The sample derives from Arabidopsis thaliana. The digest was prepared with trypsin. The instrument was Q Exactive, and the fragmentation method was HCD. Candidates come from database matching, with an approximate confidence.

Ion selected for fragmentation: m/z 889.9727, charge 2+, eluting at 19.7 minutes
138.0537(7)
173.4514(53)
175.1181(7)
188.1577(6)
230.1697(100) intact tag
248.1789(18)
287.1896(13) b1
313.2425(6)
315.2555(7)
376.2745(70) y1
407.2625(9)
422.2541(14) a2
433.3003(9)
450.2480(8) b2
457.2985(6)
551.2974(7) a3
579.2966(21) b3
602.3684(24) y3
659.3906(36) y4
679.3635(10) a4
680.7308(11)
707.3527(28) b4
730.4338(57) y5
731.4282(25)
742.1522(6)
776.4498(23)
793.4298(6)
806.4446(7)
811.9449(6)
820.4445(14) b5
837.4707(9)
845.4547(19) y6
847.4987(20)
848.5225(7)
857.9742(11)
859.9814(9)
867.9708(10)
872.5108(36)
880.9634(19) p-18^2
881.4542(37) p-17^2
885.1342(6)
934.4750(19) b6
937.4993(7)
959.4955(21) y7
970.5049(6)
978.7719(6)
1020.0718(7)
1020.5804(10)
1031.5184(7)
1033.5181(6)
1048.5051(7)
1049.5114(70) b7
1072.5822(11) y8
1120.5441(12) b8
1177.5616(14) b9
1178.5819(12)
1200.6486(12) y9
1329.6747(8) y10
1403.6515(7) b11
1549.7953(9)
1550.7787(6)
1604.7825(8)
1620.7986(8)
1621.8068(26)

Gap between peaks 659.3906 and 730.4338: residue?
Gap of 71.0432 observed, consistent with residue mass 71.0371 for alanine (A).

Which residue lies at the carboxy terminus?
K = lysine.

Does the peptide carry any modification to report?
Yes, namely a TMT 6/10/11-plex tag on the N-terminus and a TMT 6/10/11-plex tag on K12.

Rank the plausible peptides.
- [TMT6plex]-GYEQLNDAGPEK[TMT6plex] | very high, 99%

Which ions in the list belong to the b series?
b1, b2, b3, b4, b5, b6, b7, b8, b9 and b11.